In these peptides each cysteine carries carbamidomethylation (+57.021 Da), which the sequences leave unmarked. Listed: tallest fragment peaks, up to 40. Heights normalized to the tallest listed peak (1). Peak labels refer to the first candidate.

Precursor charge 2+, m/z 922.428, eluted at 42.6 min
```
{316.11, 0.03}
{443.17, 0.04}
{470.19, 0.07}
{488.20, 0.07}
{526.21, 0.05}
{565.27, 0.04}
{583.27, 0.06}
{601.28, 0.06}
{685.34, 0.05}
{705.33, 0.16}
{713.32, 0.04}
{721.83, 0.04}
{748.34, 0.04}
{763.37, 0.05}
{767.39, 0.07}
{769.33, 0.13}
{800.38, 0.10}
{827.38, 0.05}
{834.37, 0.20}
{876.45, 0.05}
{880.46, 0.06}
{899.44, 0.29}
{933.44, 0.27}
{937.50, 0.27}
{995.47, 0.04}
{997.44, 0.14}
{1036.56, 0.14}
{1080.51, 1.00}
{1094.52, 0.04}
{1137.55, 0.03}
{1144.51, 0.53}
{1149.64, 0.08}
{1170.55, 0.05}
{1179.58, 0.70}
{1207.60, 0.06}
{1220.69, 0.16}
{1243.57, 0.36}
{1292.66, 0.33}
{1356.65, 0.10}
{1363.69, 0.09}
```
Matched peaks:
* 565.27 = y4
* 769.33 = y6 +GM(ox)
* 997.44 = y8 +VE
* 1144.51 = y9 +F
* 1243.57 = y10 +V
* 1356.65 = y11 +L
* 488.20 = b5
* 601.28 = b6 +L
* 705.33 = y6-CH4SO
* 834.37 = y7-CH4SO
* 933.44 = y8-CH4SO
* 1080.51 = y9-CH4SO
* 1179.58 = y10-CH4SO
* 1292.66 = y11-CH4SO
* 1363.69 = y12-CH4SO
* 827.38 = y14-H2O^2+
* 470.19 = b5-H2O
* 583.27 = b6-H2O
* 316.11 = internal-AED
Sequence: TAEDALVFVEGM(ox)QFDR
Confidence: highly likely
Backbone bonds with an ion: 6 of 15
Neutral mass: 1842.841 Da
Order not fixed by the main ion series: T1-A5, V9-E10, G11-M12, Q13-R16

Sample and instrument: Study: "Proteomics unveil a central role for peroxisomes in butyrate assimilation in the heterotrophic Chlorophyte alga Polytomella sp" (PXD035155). This sample is of Polytomella sp. SAG 198.80 origin. Experimental condition: strain: SAG 198.80; material: cells; medium: HBP medium with butyrate (1 gC/L); time: exponential growth phase. Digested with trypsin. Acquisition instrument: Q Exactive HF.